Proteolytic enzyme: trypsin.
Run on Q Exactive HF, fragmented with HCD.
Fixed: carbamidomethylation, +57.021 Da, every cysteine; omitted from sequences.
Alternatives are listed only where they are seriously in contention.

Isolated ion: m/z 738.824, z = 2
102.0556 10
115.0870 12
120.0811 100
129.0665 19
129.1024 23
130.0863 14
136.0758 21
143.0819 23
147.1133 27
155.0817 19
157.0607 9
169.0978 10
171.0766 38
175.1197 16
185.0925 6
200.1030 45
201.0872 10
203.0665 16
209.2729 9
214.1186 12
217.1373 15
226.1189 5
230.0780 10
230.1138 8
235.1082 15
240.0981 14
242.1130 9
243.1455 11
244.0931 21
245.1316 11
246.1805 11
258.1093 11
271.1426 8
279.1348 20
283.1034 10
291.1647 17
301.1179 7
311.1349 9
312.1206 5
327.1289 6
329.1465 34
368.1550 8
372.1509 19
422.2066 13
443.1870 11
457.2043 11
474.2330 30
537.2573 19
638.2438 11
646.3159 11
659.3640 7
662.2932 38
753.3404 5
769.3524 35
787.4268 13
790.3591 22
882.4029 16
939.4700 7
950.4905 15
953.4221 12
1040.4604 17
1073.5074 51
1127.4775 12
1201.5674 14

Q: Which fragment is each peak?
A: y1 +K 147.1133 | y3 +SG 291.1647 | y4 +M 422.2066 | y7 +TTE 753.3404 | y8 +E 882.4029 | y9 +A 953.4221 | y10 +S 1040.4604 | y11 +S 1127.4775 | b2 +SD 203.0665 | y1-H2O 129.1024 | y1-NH3 130.0863 | Imm-E 102.0556 | Imm-F 120.0811

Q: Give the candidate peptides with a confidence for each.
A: SDFSSAETTEMSGK
Match probability: 0.90

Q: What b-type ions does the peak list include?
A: b2.